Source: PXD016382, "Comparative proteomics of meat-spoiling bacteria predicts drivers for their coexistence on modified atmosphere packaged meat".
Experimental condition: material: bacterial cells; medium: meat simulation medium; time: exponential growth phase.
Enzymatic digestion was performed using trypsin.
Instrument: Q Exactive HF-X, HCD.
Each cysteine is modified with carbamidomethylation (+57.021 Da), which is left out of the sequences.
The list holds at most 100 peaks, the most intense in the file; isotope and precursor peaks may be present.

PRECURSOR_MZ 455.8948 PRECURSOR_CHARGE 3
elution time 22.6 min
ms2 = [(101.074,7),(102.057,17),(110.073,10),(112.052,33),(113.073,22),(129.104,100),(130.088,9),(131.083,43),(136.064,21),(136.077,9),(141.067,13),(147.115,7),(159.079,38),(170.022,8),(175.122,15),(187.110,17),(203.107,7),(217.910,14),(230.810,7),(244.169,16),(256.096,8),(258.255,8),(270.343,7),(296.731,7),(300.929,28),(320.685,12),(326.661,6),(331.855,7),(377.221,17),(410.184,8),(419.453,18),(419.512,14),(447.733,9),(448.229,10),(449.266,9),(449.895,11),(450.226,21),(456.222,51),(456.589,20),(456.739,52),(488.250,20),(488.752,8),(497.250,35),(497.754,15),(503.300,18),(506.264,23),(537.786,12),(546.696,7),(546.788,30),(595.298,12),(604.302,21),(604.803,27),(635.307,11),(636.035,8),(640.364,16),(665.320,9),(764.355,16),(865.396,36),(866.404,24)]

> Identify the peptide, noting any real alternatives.
GTDVKTEEETTR 99%

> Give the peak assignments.
- y(1), 175.12
- y(3), 377.22
- y(4), 506.26
- y(5), 635.31
- y(6), 764.36
- y(7), 865.40
- y(8)(2+), 497.25
- y(9)(2+), 546.79
- y(10)(2+), 604.30
- b(2), 159.08
- y(4)-H2O, 488.25
- y(9)-H2O(2+), 537.79
- y(10)-H2O(2+), 595.30
- b(2)-H2O, 141.07
- b(3)-H2O, 256.10
- a(2), 131.08
- prec-H2O(3+), 449.90
- immonium E, 102.06
- y(8)(2+) iso1, 497.75
- y(10)(2+) iso1, 604.80
- y(7) iso1, 866.40

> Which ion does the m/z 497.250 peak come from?
The ion y(8)(2+) accounts for m/z 497.250: the last 8 residues (KTEEETTR), charge 2+.